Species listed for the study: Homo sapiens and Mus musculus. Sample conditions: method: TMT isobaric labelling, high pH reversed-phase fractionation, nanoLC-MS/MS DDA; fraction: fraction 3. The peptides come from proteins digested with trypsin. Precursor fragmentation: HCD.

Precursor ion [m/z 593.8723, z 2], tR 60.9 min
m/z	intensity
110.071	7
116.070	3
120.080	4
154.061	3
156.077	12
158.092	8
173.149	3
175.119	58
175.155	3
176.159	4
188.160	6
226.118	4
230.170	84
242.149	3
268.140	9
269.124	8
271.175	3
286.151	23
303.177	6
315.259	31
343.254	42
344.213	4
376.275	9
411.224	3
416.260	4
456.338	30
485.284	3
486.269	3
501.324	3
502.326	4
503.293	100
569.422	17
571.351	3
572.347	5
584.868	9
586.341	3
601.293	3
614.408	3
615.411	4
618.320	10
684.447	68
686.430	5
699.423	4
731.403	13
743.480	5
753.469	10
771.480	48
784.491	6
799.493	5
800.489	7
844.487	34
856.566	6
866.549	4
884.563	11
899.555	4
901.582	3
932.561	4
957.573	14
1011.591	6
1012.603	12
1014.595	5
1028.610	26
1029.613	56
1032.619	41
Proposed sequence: [TMT6plex]-ILIDSIQR
Assignment confidence: 0.99
PTMs: a TMT 6/10/11-plex tag on the N-terminus
Molecular formula: C50[13C]4H96N13[15N]O15
Calculated mass: 1185.7284 Da
Matched intensity: 67%
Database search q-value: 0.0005
From protein: Endoplasmic reticulum metallopeptidase 1 (Ermp1, Q3UVK0)
Residues the ladder does not order: none
Annotated peaks:
175.119	y1
303.177	y2
416.260	y3
503.293	y4
618.320	y5
731.403	y6
844.487	y7
343.254	b1
456.338	b2
569.422	b3
684.447	b4
771.480	b5
884.563	b6
158.092	y1-NH3
286.151	y2-NH3
485.284	y4-H2O
486.269	y4-NH3
601.293	y5-NH3
753.469	b5-H2O
866.549	b6-H2O
315.259	a1
856.566	a6
584.868	p-H2O++
242.149	int(IQ)
230.170	cleaved tag